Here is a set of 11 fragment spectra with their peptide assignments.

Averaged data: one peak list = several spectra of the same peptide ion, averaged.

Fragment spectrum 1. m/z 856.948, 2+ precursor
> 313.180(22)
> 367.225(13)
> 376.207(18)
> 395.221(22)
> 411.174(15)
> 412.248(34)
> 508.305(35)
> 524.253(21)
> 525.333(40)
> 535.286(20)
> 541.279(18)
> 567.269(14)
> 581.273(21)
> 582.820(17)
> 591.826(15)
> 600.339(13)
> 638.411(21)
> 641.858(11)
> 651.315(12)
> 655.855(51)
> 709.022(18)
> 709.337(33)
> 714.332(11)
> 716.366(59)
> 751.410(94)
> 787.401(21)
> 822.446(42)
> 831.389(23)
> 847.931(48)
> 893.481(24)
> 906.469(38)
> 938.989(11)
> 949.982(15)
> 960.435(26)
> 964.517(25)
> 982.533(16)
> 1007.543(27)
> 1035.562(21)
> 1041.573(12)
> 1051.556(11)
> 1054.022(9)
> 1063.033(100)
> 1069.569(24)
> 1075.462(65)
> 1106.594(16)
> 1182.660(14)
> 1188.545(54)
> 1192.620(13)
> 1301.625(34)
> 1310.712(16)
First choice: QLAVLLDEDPALMER
Conf.: 99%
Monoisotopic mass: 1711.8815 Da
Peak annotations: 313.18 = b3; 395.22 = b4-NH3; 412.25 = b4; 508.31 = b5-NH3; 525.33 = b5; 638.41 = b6; 651.32 = y11(2+); 716.37 = y6; 831.39 = y7; 847.93 = parent-H2O(2+); 960.44 = y8; 1075.46 = y9; 1188.55 = y10; 1301.63 = y11

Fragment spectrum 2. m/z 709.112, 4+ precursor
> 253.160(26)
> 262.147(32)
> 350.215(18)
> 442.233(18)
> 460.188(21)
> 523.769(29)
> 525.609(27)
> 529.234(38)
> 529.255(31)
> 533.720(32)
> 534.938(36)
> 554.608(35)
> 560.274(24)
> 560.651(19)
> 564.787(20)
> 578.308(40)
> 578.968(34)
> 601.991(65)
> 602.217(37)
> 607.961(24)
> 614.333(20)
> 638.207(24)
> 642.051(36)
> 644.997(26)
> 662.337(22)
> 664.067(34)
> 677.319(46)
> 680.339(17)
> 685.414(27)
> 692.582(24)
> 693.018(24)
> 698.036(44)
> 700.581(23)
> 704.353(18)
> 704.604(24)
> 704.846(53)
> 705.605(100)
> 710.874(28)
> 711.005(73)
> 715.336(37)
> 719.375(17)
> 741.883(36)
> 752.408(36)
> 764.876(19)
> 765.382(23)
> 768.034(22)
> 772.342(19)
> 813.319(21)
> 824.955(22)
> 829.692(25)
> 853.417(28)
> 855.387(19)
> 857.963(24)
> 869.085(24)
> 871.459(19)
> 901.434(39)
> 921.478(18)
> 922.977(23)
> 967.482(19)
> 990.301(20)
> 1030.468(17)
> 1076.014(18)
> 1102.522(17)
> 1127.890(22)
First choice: QQLRPETHEHLLHLAEWWSHSAK
Conf.: 90%
Monoisotopic mass: 2832.4208 Da
Peak annotations: 442.23 = y4; 460.19 = WWS internal; 529.26 = y5; 560.27 = b9(2+); 578.31 = b14(3+); 601.99 = b15(3+); 645.00 = b16(3+); 704.60 = parent-H2O(4+); 704.85 = parent-NH3(4+); 715.34 = y6; 741.88 = b12(2+); 752.41 = b6; 853.42 = b7; 857.96 = y14(2+); 901.43 = y7; 1030.47 = y8; 1102.52 = b9-NH3

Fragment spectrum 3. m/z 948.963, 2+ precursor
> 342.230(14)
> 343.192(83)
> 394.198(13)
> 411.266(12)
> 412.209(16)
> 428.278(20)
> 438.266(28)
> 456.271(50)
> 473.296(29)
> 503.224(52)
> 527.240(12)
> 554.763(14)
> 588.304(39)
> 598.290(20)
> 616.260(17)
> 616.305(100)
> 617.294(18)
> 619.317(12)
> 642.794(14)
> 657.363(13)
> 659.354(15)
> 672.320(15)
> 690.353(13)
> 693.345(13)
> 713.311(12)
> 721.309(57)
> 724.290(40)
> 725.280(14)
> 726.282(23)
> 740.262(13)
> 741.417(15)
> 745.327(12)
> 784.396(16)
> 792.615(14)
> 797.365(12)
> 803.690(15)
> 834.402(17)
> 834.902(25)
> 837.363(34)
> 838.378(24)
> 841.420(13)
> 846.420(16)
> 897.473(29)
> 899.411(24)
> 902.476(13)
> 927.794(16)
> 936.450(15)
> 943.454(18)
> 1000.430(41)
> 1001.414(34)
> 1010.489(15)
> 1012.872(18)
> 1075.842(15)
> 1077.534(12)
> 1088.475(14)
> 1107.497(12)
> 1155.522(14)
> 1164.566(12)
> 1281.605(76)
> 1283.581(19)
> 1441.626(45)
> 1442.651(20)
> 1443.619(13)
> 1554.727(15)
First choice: SAALLC(cam)PIAYLN(deam)SMESR
Conf.: 90%
Monoisotopic mass: 1895.9121 Da
Peak annotations: 343.19 = b4; 428.28 = a5; 438.27 = b5-H2O; 456.27 = b5; 527.24 = y9-H2O(2+); 588.30 = a6; 598.29 = b6-H2O; 616.31 = b6; 721.31 = y12(2+); 724.29 = y6; 834.40 = y14(2+); 834.90 = y14(2+) isotope; 837.36 = y7; 838.38 = y7 isotope; 897.47 = b9; 1000.43 = y8; 1281.61 = y11; 1441.63 = y12; 1442.65 = y12 isotope; 1554.73 = y13

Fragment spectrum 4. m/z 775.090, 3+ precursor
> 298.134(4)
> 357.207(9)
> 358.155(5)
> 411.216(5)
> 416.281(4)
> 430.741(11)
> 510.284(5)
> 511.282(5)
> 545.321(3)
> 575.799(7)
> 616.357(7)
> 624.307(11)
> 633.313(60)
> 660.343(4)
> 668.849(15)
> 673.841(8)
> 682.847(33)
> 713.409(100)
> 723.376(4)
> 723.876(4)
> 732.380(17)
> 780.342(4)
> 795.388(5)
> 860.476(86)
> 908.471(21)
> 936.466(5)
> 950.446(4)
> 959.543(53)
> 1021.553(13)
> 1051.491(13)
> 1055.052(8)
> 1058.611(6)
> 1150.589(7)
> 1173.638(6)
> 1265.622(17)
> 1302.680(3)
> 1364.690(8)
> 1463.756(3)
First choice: TLTAVHDGILEDVVFPAEIVGK
Conf.: 99%
Monoisotopic mass: 2322.2471 Da
Peak annotations: 298.13 = PAE internal; 357.21 = y7(2+); 358.16 = LED internal; 411.22 = PAEI internal; 416.28 = y4; 430.74 = y8(2+); 510.28 = PAEIV internal; 511.28 = b10(2+); 545.32 = y5; 575.80 = b11(2+); 616.36 = y6; 624.31 = b12-H2O(2+); 633.31 = b12(2+); 673.84 = b13-H2O(2+); 682.85 = b13(2+); 713.41 = y7; 723.38 = b14-H2O(2+); 723.88 = b14-H2O(2+) isotope; 732.38 = b14(2+); 795.39 = b8; 860.48 = y8; 908.47 = b9; 959.54 = y9; 1021.55 = b10; 1055.05 = y20(2+); 1058.61 = y10; 1150.59 = b11; 1173.64 = y11; 1265.62 = b12; 1302.68 = y12; 1364.69 = b13; 1463.76 = b14

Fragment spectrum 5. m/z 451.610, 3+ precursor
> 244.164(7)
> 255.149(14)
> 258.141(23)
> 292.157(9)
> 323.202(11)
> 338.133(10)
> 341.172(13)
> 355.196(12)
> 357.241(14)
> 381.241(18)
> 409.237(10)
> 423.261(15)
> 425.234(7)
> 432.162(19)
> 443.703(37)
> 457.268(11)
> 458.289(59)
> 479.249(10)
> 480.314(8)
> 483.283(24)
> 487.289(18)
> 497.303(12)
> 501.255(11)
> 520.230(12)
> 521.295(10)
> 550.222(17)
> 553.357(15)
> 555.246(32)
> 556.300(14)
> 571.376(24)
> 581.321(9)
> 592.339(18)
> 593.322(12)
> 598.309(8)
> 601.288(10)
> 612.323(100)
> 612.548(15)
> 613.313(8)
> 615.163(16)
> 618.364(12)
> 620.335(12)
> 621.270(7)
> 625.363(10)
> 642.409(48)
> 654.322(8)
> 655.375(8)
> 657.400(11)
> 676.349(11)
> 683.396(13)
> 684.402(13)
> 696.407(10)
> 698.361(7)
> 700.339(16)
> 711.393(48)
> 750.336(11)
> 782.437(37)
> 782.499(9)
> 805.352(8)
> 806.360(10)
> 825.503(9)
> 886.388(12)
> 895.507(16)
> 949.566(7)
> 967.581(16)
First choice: SGIKPEVAITIPK
Conf.: 99%
Monoisotopic mass: 1351.8075 Da
Peak annotations: 244.16 = y2; 258.14 = b3; 355.20 = KPE internal; 357.24 = y3; 458.29 = y4; 483.28 = b5; 553.36 = y5-H2O; 571.38 = y5; 612.32 = b6; 642.41 = y6; 683.40 = a7; 711.39 = b7; 782.44 = b8; 895.51 = b9; 949.57 = y9-H2O; 967.58 = y9

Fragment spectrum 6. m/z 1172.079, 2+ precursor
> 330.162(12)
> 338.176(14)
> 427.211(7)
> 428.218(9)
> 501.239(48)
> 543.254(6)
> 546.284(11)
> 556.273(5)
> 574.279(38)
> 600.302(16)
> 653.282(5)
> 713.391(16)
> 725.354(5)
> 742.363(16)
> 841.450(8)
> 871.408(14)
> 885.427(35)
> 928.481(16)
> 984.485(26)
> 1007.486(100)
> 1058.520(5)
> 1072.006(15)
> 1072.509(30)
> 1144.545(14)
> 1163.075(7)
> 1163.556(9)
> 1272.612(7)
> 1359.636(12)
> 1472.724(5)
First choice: SLEPFPAEISQSESQLVYYR
Conf.: 99%
Monoisotopic mass: 2342.1430 Da
Peak annotations: 330.16 = b3; 338.18 = y2; 427.21 = b4; 501.24 = y3; 546.28 = a5; 556.27 = b5-H2O; 574.28 = b5; 600.30 = y4; 713.39 = y5; 742.36 = b7; 841.45 = y6; 871.41 = b8; 885.43 = y15(2+); 928.48 = y7; 984.49 = b9; 1007.49 = y17(2+); 1072.01 = y18(2+); 1072.51 = y18(2+) isotope; 1144.55 = y9; 1163.08 = parent-H2O(2+); 1163.56 = parent-NH3(2+); 1272.61 = y10; 1359.64 = y11; 1472.72 = y12

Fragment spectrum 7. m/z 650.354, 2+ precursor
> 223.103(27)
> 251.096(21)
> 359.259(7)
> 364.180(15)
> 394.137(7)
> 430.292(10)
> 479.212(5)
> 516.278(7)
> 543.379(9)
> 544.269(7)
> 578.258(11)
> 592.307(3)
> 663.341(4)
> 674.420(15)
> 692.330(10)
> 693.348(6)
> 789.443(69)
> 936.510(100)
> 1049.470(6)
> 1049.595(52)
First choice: SYLFDMLALVK
Conf.: 99%
Monoisotopic mass: 1298.6944 Da
Peak annotations: 223.10 = a2; 251.10 = b2; 359.26 = y3; 364.18 = b3; 394.14 = FDM internal; 430.29 = y4; 543.38 = y5; 674.42 = y6; 789.44 = y7; 936.51 = y8; 1049.60 = y9

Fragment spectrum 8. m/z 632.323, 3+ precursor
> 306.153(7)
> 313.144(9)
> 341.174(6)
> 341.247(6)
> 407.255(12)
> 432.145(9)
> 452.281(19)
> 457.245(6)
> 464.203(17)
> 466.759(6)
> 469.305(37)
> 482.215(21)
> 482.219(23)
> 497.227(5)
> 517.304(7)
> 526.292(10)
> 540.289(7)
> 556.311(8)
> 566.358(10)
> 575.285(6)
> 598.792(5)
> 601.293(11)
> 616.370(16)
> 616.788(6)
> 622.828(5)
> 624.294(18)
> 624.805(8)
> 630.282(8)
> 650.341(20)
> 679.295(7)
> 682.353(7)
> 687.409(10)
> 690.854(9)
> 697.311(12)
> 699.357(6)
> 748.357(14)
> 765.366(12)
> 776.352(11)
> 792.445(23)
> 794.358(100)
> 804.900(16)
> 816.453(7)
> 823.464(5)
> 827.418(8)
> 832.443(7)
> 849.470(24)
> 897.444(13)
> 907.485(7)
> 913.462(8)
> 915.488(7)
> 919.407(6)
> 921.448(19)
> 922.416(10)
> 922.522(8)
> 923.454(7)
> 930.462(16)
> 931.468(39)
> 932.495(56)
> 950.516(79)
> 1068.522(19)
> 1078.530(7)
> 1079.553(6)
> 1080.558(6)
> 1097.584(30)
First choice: TGQIDLAQFGVDPDKYK
Conf.: 99%
Monoisotopic mass: 1893.9472 Da
Peak annotations: 497.23 = b5-H2O; 598.79 = y10(2+); 650.34 = y5; 690.85 = y12(2+); 699.36 = b7; 748.36 = y13(2+); 765.37 = y6; 804.90 = y14(2+); 827.42 = b8; 897.44 = y16(2+); 921.45 = y8; 1068.52 = y9

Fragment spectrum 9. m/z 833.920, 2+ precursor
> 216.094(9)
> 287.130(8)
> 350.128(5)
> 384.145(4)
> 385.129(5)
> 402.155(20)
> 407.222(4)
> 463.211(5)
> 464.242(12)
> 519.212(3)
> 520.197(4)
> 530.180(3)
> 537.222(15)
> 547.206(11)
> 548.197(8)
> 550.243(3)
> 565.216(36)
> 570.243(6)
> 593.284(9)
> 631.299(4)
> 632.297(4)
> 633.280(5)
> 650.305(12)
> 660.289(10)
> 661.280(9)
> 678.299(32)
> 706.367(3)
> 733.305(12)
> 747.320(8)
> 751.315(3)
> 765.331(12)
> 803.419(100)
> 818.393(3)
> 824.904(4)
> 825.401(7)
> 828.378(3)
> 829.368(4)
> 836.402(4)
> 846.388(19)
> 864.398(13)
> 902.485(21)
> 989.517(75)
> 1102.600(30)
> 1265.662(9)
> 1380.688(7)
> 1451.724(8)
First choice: SQADYISVPIEGPYK
Conf.: 99%
Monoisotopic mass: 1665.8250 Da
Peak annotations: 216.09 = b2; 287.13 = b3; 350.13 = ADY internal; 384.15 = b4-H2O; 385.13 = b4-NH3; 402.16 = b4; 407.22 = y3; 463.21 = ADYI internal; 464.24 = y4; 537.22 = a5; 547.21 = b5-H2O; 548.20 = b5-NH3; 565.22 = b5; 593.28 = y5; 650.31 = a6; 660.29 = b6-H2O; 661.28 = b6-NH3; 678.30 = b6; 706.37 = y6; 747.32 = b7-H2O; 765.33 = b7; 803.42 = y7; 824.90 = parent-H2O(2+); 825.40 = parent-NH3(2+); 836.40 = a8; 846.39 = b8-H2O; 864.40 = b8; 902.49 = y8; 989.52 = y9; 1102.60 = y10; 1265.66 = y11; 1380.69 = y12; 1451.72 = y13

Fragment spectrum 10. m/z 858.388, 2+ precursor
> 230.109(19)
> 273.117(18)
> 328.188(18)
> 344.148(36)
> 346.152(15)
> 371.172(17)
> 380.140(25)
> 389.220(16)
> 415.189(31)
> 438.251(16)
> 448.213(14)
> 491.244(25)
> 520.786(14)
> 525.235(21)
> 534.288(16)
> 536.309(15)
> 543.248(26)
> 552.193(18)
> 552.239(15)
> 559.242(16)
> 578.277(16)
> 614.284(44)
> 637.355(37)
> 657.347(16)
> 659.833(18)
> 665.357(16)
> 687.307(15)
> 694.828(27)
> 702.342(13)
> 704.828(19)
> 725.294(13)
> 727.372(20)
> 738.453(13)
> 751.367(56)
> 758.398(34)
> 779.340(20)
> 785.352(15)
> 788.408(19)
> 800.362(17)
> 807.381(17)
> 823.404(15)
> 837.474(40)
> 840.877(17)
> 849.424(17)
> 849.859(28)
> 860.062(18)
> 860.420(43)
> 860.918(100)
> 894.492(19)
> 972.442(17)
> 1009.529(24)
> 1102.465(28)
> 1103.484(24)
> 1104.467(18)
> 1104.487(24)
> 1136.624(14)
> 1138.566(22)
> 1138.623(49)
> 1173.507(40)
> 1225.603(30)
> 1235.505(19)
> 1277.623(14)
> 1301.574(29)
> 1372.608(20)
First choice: SANAAQAN(deam)MELEFYR
Conf.: 99%
Monoisotopic mass: 1714.7621 Da
Peak annotations: 273.12 = b3; 344.15 = b4; 415.19 = b5; 525.24 = b6-H2O; 543.25 = b6; 614.28 = b7; 727.37 = y5; 779.34 = y13(2+); 849.86 = parent-NH3(2+); 1102.47 = b11; 1103.48 = b11 isotope; 1104.49 = b11 2nd isotope; 1173.51 = y9; 1301.57 = y10; 1372.61 = y11

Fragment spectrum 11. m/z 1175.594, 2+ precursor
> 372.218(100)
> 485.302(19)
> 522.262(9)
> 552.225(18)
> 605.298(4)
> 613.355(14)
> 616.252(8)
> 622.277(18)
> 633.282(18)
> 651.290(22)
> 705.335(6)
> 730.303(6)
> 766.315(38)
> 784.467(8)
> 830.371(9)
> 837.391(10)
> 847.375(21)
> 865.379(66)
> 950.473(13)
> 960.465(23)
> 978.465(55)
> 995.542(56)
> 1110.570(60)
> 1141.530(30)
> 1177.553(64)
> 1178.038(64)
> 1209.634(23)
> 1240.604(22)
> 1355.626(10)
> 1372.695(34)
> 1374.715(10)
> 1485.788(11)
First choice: SSTFEVDVLYVDPN(deam)GLQIPQK
Conf.: 95%
Monoisotopic mass: 2349.1740 Da
Peak annotations: 372.22 = y3; 485.30 = y4; 552.23 = b5; 613.36 = y5; 633.28 = b6-H2O; 651.29 = b6; 766.32 = b7; 837.39 = a8; 847.38 = b8-H2O; 865.38 = b8; 950.47 = a9; 960.47 = b9-H2O; 978.47 = b9; 995.54 = y9; 1110.57 = y10; 1141.53 = b10; 1209.63 = y11; 1240.60 = b11; 1355.63 = b12; 1372.70 = y12; 1485.79 = y13

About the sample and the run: The sample was sourced from Zea mays. Fragment ions were generated by CID.